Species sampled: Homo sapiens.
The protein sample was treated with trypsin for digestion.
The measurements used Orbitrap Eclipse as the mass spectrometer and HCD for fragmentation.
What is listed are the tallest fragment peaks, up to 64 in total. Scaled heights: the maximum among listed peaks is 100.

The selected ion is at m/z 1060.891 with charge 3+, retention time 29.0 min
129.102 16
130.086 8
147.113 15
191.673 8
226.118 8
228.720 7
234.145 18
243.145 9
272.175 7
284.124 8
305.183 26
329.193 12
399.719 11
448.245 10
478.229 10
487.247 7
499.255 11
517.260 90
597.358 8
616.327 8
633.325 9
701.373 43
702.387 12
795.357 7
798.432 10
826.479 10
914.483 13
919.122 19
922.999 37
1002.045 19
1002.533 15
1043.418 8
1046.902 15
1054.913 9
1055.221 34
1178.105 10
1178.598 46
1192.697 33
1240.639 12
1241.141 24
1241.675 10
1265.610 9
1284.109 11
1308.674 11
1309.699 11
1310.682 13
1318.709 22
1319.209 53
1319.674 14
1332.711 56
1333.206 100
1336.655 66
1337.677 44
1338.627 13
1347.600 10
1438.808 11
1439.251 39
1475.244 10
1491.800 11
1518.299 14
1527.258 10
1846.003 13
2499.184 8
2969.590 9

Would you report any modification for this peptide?
Nope.

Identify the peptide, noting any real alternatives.
TARPFGAPPPADSAPQQNGQPLRPLVPDASK (99%)

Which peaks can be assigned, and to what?
129.102 y1-H2O, 130.086 y1-NH3, 147.113 y1, 226.118 int(PQ), 234.145 y2, 284.124 int(PAD), 305.183 y3, 329.193 b3, 399.719 b8^2, 448.245 b9^2, 478.229 int(PPPAD), 499.255 y5-H2O, 517.260 y5, 616.327 y6, 633.325 b13^2, 701.373 b7, 798.432 b8, 826.479 y8, 914.483 y17-NH3^2, 922.999 y17^2, 1002.045 y19^2, 1055.221 p-NH3^3, 1178.105 b23^2, 1178.598 b12, 1192.697 y11, 1240.639 y24^2, 1241.141 y24^2 13C, 1265.610 b13, 1308.674 a14, 1332.711 b26^2, 1333.206 b26^2 13C, 1336.655 b14, 1491.800 y14

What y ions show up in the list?
y1, y2, y3, y5, y6, y8, y11, y14, y17, y19 and y24.

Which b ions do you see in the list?
b3, b7, b8, b9, b12, b13, b14, b23 and b26.